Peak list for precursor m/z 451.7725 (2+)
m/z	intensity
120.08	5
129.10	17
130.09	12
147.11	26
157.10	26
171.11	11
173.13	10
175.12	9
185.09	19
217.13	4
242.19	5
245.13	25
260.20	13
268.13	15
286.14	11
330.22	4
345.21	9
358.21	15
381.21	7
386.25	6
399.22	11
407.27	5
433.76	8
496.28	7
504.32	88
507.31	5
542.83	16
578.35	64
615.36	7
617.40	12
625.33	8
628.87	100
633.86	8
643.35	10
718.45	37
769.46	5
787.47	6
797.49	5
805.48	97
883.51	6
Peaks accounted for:
y1	147.11
y2	260.20
y3	407.27
y4	504.32
y5	617.40
y6	718.45
y7	805.48
b2	185.09
b3	286.14
b4	399.22
b5	496.28
b6	643.35
y1-18	129.10
y1-17	130.09
y2-18	242.19
y7-18	787.47
b3-18	268.13
b4-18	381.21
b6-18	625.33
a2	157.10
internal PF-28	217.13
internal PF	245.13
internal LPF	358.21
imm(F)	120.08
What it could be:
* PSTLPFIK, 99%
Modified residues: none; Elemental formula: C44H71N9O11; Calculated monoisotopic mass: 901.5273 Da; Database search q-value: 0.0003; Protein match: Dihydrolipoyl dehydrogenase (Celly_3023, F0RCV8); Taxon: Cellulophaga lytica

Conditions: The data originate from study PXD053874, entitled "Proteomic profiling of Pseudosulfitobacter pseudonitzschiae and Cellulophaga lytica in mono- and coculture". Species listed for the study: Cellulophaga lytica and Pseudosulfitobacter pseudonitzschiae. The peptides result from digestion with trypsin. The measurements used Orbitrap Exploris 480 as the mass spectrometer and HCD for fragmentation.